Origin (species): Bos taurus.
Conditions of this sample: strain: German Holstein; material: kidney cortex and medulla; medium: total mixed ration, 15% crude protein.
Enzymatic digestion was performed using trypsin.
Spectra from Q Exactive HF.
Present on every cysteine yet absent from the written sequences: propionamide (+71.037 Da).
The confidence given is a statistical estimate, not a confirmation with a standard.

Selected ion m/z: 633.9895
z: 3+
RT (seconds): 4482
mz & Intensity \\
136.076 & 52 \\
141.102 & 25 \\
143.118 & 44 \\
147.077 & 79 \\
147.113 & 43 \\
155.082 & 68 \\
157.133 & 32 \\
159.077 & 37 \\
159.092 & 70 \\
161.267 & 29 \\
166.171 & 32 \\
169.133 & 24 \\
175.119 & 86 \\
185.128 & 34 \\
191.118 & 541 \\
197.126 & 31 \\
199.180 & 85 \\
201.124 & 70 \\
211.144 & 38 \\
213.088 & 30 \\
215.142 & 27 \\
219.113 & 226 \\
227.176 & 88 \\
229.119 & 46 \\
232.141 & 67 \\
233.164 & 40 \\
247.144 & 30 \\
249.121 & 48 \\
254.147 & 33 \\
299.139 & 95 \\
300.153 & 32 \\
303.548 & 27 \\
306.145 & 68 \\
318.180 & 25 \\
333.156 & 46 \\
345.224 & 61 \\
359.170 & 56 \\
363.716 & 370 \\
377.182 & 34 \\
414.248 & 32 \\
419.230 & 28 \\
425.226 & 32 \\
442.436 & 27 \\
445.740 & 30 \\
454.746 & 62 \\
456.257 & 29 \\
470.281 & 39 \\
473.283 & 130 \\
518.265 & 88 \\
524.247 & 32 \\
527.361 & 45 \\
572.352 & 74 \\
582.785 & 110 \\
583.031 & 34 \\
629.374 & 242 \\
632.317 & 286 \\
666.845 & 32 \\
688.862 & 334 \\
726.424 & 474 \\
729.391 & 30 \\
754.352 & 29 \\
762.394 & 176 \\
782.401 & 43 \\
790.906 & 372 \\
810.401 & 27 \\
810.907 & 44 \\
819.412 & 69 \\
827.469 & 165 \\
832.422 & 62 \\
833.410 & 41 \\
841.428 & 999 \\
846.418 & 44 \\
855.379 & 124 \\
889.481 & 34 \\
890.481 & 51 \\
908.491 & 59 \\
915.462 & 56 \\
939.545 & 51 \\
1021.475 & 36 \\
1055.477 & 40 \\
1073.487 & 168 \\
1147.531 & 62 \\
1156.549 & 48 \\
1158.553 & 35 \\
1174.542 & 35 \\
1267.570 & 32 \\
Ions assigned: 155.082 int PG, 159.077 int TG, 175.119 y1, 191.118 a2, 201.124 int VE-CO, 219.113 b2, 229.119 int VE, 232.141 y2, 249.121 int FT, 300.153 int VEA, 306.145 int FTG, 318.180 int GFI, 345.224 y3, 359.170 b4-H2O, 363.716 y7++, 377.182 b4, 419.230 int TGFI, 456.257 y4-NH3, 473.283 y4, 518.265 y10++, 524.247 b5, 572.352 y5, 582.785 y11++, 629.374 y6, 632.317 y12++, 688.862 y13++, 726.424 y7, 762.394 y14++, 782.401 y15-NH3++, 790.906 y15++, 827.469 y8, 832.422 y16-H2O++, 841.428 y16++, 1055.477 b10-H2O, 1073.487 b10, 1147.531 y11-NH3, 1174.542 b11
Top candidate: AFTGFIVEADTPGVQIGR plus a sodium ion in place of a proton (+21.982 Da), site not determined 0.90
From protein: Medium-chain specific acyl-CoA dehydrogenase, mitochondrial (ACADM, Q3SZB4)